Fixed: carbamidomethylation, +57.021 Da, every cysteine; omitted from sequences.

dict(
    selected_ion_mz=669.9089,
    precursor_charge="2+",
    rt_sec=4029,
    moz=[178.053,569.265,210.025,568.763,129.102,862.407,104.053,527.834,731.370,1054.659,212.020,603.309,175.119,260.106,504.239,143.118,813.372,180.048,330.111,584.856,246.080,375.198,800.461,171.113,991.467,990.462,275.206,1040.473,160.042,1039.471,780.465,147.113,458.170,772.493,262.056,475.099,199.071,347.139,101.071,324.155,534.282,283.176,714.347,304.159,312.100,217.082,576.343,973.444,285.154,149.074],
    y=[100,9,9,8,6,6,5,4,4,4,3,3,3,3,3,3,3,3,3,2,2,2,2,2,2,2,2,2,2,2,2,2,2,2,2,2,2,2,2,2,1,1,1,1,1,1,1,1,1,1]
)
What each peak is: {"129.10": "y1-H2O+", "143.12": "a2+", "147.11": "y1+", "171.11": "b2+", "275.21": "y2+", "285.15": "b3+", "527.83": "y10++", "576.34": "y11-NH3++", "584.86": "y11++", "772.49": "y7+", "1054.66": "y10+"}
Call: GLNPGKAIAEIKK (confidence 0.90)
Modified residues: none | Molecular formula: C60H107N17O17 | Monoisotopic mass: 1337.8031 Da | Matched intensity: 12% | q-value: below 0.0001 | Measured neutral mass: 1337.803 Da | Order not fixed by the main ion series: G1-L2, P4-K6, A7-I11
Further peaks fit a co-eluting peptide: ESMQMQVEAER [z=2] - y1+ 175.12, b2+ 217.08, y2+ 304.16, y3+ 375.20, y4+ 504.24, y5+ 603.31, y6+ 731.37, y7+ 862.41, y8+ 990.46

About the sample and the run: The study's record names Homo sapiens and Mus musculus. For digestion, trypsin was used. The data come from Q Exactive.